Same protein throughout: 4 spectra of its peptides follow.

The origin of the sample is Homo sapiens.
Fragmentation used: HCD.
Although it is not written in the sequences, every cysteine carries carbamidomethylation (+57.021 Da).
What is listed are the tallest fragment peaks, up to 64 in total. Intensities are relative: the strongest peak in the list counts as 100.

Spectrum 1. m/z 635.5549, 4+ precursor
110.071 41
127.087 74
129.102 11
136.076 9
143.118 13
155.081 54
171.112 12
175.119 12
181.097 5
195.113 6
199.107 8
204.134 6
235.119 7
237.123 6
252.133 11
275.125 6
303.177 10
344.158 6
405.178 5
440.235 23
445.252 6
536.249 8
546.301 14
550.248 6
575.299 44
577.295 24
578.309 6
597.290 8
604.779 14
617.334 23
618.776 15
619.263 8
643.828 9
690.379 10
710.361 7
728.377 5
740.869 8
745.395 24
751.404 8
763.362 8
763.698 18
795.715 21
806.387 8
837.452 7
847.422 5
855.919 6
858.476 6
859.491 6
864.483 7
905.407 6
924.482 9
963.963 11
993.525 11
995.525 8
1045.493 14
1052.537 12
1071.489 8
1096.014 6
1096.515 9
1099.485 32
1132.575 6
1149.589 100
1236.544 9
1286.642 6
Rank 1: GPPPTYSEVMGHHPGASFLHHQR (0.99)
Peak identities:
110.071 41 immonium H
127.087 74 a2
129.102 11 ?
136.076 9 immonium Y
143.118 13 ?
155.081 54 b2
171.112 12 internal-PT-CO
175.119 12 y1
181.097 5 internal-PT-H2O
195.113 6 internal-PP
199.107 8 internal-PT
204.134 6 ?
235.119 7 internal-HP
237.123 6 ?
252.133 11 b3
275.125 6 internal-HH
303.177 10 y2
344.158 6 ?
405.178 5 ?
440.235 23 y3
445.252 6 ?
536.249 8 ?
546.301 14 ?
550.248 6 ?
575.299 44 y10 2+
577.295 24 y4
578.309 6 ?
597.290 8 ?
604.779 14 ?
617.334 23 ?
618.776 15 ?
619.263 8 ?
643.828 9 y11 2+
690.379 10 y5
710.361 7 ?
728.377 5 ?
740.869 8 y13 2+
745.395 24 ?
751.404 8 ?
763.362 8 y20 3+
763.698 18 y20 3+ iso1
795.715 21 y21 3+
806.387 8 y14 2+
837.452 7 y6
847.422 5 ?
855.919 6 y15 2+
858.476 6 ?
859.491 6 ?
864.483 7 ?
905.407 6 ?
924.482 9 y7
963.963 11 y17 2+
993.525 11 ?
995.525 8 y8
1045.493 14 y18 2+
1052.537 12 y9
1071.489 8 ?
1096.014 6 y19 2+
1096.515 9 y19 2+ iso1
1099.485 32 ?
1132.575 6 ?
1149.589 100 y10
1236.544 9 ?
1286.642 6 y11

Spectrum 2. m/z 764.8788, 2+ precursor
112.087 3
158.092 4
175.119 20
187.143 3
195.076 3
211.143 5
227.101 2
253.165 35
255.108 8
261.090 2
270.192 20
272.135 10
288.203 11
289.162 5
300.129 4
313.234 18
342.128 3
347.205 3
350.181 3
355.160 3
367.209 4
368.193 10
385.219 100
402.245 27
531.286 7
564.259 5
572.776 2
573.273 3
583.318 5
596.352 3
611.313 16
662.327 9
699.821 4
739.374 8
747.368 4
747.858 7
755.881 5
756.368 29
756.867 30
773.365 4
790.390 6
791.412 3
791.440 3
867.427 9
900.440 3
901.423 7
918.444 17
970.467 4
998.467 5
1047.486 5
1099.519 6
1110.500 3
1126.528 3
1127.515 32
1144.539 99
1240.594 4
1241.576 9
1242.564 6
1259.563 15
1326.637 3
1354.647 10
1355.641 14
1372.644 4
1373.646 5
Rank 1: LRDPEQQMELNR (0.99)
Peak identities:
112.087 3 immonium R-NH3
158.092 4 y1-NH3
175.119 20 y1
187.143 3 ?
195.076 3 ?
211.143 5 ?
227.101 2 internal-PE
253.165 35 b2-NH3
255.108 8 ?
261.090 2 internal-ME
270.192 20 b2
272.135 10 y2-NH3
288.203 11 ?
289.162 5 y2
300.129 4 ?
313.234 18 ?
342.128 3 internal-DPE
347.205 3 ?
350.181 3 ?
355.160 3 internal-PEQ
367.209 4 b3-H2O
368.193 10 b3-NH3
385.219 100 b3
402.245 27 y3
531.286 7 y4
564.259 5 b9 2+
572.776 2 y9 2+
573.273 3 y9 2+ iso1
583.318 5 a5
596.352 3 ?
611.313 16 b5
662.327 9 y5
699.821 4 y11-NH3 2+
739.374 8 b6
747.368 4 ?
747.858 7 ?
755.881 5 precursor-H2O 2+
756.368 29 precursor-NH3 2+
756.867 30 precursor-NH3 2+ iso1
773.365 4 y6-NH3
790.390 6 y6
791.412 3 ?
791.440 3 ?
867.427 9 b7
900.440 3 y7-H2O
901.423 7 y7-NH3
918.444 17 y7
970.467 4 ?
998.467 5 b8
1047.486 5 y8
1099.519 6 a9
1110.500 3 ?
1126.528 3 y9-H2O
1127.515 32 b9
1144.539 99 y9
1240.594 4 b10
1241.576 9 ?
1242.564 6 ?
1259.563 15 y10
1326.637 3 a11
1354.647 10 b11
1355.641 14 b11 iso1
1372.644 4 ?
1373.646 5 ?

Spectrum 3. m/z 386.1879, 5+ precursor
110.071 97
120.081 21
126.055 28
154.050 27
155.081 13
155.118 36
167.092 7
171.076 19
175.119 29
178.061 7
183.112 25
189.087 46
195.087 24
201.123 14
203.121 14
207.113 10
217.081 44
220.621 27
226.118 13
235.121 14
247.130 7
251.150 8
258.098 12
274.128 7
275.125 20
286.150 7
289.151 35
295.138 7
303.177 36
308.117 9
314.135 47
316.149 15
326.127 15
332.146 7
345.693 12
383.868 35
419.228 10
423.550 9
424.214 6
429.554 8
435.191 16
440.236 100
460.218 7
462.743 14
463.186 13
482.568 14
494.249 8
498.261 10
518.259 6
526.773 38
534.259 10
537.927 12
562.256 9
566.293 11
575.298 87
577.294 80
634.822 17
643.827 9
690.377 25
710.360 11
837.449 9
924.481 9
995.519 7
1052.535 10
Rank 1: SEVMGHHPGASFLHHQR (0.99)
Peak identities:
110.071 97 immonium H
120.081 21 immonium F
126.055 28 ?
154.050 27 ?
155.081 13 internal-PG
155.118 36 ?
167.092 7 internal-GH-CO
171.076 19 ?
175.119 29 y1
178.061 7 ?
183.112 25 ?
189.087 46 a2
195.087 24 internal-GH
201.123 14 ?
203.121 14 ?
207.113 10 ?
217.081 44 b2
220.621 27 y3 2+
226.118 13 internal-PGA
235.121 14 internal-HP
247.130 7 internal-HH-CO
251.150 8 internal-LH
258.098 12 ?
274.128 7 ?
275.125 20 internal-HH
286.150 7 y2-NH3
289.151 35 y4 2+
295.138 7 ?
303.177 36 y2
308.117 9 ?
314.135 47 ?
316.149 15 b3
326.127 15 internal-MGH
332.146 7 internal-GHH
345.693 12 y5 2+
383.868 35 y10 3+
419.228 10 y6 2+
423.550 9 ?
424.214 6 ?
429.554 8 y11 3+
435.191 16 ?
440.236 100 y3
460.218 7 internal-PGASF
462.743 14 y7 2+
463.186 13 internal-MGHH
482.568 14 ?
494.249 8 y13 3+
498.261 10 y8 2+
518.259 6 y9-NH3 2+
526.773 38 y9 2+
534.259 10 ?
537.927 12 y14 3+
562.256 9 ?
566.293 11 y10-H2O 2+
575.298 87 y10 2+
577.294 80 y4
634.822 17 y11-H2O 2+
643.827 9 y11 2+
690.377 25 y5
710.360 11 ?
837.449 9 y6
924.481 9 y7
995.519 7 y8
1052.535 10 y9

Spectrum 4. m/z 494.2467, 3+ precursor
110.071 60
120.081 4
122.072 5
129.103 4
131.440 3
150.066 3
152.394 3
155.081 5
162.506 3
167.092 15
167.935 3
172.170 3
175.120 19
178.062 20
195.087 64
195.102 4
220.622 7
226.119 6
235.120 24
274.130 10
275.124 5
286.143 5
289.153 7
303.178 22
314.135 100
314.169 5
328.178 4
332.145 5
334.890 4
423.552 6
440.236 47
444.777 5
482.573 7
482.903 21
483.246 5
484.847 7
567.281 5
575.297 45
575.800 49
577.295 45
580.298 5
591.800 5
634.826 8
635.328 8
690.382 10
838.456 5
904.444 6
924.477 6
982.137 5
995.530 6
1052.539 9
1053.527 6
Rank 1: GHHPGASFLHHQR (0.99)
Peak identities:
110.071 60 immonium H
120.081 4 immonium F
122.072 5 ?
129.103 4 ?
131.440 3 ?
150.066 3 ?
152.394 3 ?
155.081 5 internal-PG
162.506 3 ?
167.092 15 a2
167.935 3 ?
172.170 3 ?
175.120 19 y1
178.062 20 ?
195.087 64 b2
195.102 4 ?
220.622 7 y3 2+
226.119 6 internal-PGA
235.120 24 internal-HP
274.130 10 ?
275.124 5 internal-HH
286.143 5 ?
289.153 7 y4 2+
303.178 22 y2
314.135 100 b3-H2O
314.169 5 ?
328.178 4 ?
332.145 5 b3
334.890 4 ?
423.552 6 ?
440.236 47 y3
444.777 5 ?
482.573 7 ?
482.903 21 ?
483.246 5 ?
484.847 7 ?
567.281 5 ?
575.297 45 y10 2+
575.800 49 y10 2+ iso1
577.295 45 y4
580.298 5 ?
591.800 5 ?
634.826 8 y11-H2O 2+
635.328 8 y11-H2O 2+ iso1
690.382 10 y5
838.456 5 ?
904.444 6 b9
924.477 6 y7
982.137 5 ?
995.530 6 y8
1052.539 9 y9
1053.527 6 ?

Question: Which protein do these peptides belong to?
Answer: Low-density lipoprotein receptor class A domain-containing protein 4 (LDLRAD4, O15165).

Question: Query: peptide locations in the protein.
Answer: LRDPEQQMELNR (191-202), GPPPTYSEVMGHHPGASFLHHQR (250-272), SEVMGHHPGASFLHHQR (256-272), GHHPGASFLHHQR (260-272).

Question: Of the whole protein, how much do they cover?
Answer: 35 out of 306 residues (11%).